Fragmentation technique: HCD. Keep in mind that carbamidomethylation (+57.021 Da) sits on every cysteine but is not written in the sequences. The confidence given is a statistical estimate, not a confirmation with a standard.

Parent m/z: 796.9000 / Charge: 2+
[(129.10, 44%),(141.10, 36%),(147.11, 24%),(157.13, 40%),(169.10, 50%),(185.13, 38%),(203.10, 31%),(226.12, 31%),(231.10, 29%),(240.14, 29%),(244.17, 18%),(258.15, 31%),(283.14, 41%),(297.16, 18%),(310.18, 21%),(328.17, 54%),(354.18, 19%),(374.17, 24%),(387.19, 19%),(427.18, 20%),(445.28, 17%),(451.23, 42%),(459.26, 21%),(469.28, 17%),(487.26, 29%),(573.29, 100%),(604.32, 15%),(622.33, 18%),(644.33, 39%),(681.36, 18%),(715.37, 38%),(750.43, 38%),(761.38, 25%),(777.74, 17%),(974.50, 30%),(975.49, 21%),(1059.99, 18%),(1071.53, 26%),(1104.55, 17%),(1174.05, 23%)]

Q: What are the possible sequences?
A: APAGGPAPSTAAAPAEEK - 90%

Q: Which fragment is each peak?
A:
- y1-H2O, 129.10
- a2, 141.10
- y1, 147.11
- b2, 169.10
- int(PAG), 226.12
- b3, 240.14
- y2-H2O, 258.15
- int(PAGG), 283.14
- b4, 297.16
- b5, 354.18
- y3-H2O, 387.19
- int(PAEE), 427.18
- b6, 451.23
- y5, 573.29
- y6, 644.33
- y7, 715.37
- y17++, 761.38
- y10, 974.50
- y11, 1071.53

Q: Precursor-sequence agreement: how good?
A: Compared with the calculated m/z (796.8994), the error amounts to +0.8 ppm.

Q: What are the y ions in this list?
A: y1, y5, y6, y7, y10, y11 and y17.